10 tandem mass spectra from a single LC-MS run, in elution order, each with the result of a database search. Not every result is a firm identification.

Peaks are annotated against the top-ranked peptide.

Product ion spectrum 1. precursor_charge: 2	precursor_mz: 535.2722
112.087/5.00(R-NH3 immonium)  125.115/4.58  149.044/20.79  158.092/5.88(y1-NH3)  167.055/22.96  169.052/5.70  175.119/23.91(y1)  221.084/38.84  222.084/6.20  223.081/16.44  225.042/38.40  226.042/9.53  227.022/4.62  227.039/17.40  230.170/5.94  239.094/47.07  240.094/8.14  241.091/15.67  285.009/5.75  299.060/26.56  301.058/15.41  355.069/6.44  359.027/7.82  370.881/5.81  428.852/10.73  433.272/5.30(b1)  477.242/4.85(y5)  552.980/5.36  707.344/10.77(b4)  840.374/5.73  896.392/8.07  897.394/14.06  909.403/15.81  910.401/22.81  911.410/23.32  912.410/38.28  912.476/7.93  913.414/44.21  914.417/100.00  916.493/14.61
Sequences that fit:
  [TMTpro]-QC[Carbamidomethyl]GGTSR: 90%

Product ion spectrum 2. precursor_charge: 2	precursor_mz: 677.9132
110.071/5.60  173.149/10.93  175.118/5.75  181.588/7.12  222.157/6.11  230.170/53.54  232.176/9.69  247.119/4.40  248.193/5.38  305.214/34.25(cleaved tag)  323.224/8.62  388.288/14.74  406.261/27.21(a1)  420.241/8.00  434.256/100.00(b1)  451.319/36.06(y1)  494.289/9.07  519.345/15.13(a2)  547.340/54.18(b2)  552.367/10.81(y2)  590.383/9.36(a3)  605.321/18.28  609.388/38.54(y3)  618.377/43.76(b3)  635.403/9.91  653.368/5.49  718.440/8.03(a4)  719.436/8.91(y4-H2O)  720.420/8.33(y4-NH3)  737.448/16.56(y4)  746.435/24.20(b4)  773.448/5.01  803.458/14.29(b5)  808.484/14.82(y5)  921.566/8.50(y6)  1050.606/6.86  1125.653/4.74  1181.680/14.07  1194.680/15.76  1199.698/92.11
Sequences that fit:
  [TMTpro]-ELAQGTK[TMTpro]: 99%

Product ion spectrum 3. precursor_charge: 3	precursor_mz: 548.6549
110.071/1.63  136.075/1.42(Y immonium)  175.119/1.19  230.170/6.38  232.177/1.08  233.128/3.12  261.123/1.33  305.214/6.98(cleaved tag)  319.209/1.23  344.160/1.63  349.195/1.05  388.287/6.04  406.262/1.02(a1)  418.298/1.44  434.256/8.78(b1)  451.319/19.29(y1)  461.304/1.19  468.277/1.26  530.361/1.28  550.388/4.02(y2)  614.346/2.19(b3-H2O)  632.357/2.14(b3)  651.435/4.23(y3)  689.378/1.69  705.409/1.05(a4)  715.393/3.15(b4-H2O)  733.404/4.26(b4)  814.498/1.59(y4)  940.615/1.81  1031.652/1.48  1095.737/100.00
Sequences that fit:
  [TMTpro]-EPTTPYTVK[TMTpro]: 99%

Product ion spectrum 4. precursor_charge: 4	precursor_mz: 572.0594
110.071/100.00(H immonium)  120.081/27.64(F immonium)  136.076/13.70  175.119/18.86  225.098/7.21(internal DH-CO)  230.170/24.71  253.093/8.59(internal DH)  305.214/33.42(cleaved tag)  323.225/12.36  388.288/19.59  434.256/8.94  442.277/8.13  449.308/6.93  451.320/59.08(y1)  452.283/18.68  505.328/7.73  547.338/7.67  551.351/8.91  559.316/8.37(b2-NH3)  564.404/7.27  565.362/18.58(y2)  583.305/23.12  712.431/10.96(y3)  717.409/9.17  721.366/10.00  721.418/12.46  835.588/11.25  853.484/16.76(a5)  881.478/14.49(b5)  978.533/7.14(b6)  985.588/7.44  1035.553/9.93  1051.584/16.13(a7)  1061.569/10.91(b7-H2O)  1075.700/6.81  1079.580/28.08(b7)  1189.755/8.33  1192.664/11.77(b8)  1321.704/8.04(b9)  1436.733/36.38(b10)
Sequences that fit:
  [TMTpro]-RDFSAPTLEDHFNK[TMTpro]: 99%

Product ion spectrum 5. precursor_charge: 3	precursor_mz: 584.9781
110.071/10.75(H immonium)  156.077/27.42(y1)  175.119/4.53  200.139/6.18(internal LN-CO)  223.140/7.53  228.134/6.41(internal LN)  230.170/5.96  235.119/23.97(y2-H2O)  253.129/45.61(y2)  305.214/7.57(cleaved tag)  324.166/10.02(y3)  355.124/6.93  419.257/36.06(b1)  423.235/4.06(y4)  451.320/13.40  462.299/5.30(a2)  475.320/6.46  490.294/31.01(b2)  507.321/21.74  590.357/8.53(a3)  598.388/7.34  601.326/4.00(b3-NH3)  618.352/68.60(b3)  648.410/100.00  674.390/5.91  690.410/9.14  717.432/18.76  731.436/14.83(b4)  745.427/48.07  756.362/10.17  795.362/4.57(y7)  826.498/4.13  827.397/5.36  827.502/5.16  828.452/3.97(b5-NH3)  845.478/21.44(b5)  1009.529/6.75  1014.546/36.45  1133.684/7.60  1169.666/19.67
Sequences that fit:
  [TMTpro]-NAQLNIEQDVAPH: 99%

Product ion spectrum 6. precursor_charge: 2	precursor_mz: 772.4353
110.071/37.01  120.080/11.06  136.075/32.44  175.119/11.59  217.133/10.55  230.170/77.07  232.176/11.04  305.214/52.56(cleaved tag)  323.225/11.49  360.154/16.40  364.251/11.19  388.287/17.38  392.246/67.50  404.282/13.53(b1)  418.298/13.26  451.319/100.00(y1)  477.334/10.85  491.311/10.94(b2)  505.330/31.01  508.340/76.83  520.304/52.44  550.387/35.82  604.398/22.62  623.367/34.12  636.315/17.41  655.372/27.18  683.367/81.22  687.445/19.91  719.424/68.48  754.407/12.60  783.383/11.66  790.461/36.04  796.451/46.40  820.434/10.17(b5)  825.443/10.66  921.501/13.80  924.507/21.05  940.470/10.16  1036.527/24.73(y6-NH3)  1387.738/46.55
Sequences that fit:
  [TMTpro]-VSVDDLC[Carbamidomethyl]K[TMTpro]: 75%
  another sequence or form: 25%

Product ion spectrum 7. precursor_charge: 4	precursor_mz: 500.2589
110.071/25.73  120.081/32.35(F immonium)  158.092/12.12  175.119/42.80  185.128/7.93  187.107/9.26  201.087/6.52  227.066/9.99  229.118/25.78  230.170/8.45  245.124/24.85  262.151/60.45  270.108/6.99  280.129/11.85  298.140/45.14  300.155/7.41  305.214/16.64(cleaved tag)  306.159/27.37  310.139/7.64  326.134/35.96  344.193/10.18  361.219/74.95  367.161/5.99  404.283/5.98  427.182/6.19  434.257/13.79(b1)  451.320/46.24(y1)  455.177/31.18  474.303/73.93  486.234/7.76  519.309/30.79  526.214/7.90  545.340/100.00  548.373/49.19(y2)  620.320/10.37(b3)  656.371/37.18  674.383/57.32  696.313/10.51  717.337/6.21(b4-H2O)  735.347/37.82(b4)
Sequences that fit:
  [TMTpro]-EGEDPPDGFMAPK[TMTpro]: 90%

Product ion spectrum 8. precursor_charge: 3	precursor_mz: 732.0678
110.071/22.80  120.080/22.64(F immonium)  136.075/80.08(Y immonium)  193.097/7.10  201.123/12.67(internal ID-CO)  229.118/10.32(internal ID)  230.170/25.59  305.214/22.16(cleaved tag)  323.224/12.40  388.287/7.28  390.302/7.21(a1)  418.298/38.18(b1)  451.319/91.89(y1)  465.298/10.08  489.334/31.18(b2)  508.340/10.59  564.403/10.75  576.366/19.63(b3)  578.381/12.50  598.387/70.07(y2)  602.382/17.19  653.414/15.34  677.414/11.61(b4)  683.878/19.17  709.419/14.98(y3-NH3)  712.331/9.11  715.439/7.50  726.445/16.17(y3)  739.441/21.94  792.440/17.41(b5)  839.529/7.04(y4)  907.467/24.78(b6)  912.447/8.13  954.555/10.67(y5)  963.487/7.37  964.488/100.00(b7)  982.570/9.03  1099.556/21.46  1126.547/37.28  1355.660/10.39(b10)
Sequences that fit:
  [TMTpro]-LASTDDGYIDLQFK[TMTpro]: 99%

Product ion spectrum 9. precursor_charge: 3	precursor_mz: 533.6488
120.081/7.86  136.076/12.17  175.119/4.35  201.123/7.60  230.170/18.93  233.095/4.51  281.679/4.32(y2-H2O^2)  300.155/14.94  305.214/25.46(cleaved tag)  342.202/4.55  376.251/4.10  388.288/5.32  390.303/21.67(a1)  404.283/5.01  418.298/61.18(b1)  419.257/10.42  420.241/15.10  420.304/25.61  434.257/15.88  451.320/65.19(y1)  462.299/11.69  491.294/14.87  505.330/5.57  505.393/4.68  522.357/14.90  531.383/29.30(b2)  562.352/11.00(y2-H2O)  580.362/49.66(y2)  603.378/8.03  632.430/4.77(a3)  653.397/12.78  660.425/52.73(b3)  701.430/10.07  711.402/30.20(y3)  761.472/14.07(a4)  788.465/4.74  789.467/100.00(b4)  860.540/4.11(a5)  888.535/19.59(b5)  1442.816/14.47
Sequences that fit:
  [TMTpro]-ILEEVMEK[TMTpro]: 99%

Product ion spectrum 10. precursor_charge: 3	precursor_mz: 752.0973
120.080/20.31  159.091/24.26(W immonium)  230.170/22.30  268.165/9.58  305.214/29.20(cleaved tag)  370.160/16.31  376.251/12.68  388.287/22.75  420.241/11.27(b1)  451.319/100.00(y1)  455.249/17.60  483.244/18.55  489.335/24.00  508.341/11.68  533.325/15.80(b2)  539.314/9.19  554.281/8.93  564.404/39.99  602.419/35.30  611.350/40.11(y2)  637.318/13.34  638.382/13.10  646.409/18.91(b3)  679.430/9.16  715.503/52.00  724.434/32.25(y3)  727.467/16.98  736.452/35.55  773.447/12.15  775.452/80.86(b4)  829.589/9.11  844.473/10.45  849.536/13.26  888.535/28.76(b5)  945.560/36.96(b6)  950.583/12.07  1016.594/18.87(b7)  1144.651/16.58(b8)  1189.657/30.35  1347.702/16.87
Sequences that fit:
  [TMTpro]-DILEIGAQWSILC[Carbamidomethyl]K[TMTpro]: 99%

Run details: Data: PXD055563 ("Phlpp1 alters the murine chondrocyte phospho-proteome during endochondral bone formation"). Sample origin: Mus musculus. The sample: material: chondrocytes; extract: total protein (unenriched); fraction: 04. Digested with trypsin. Spectra from Orbitrap Fusion Lumos.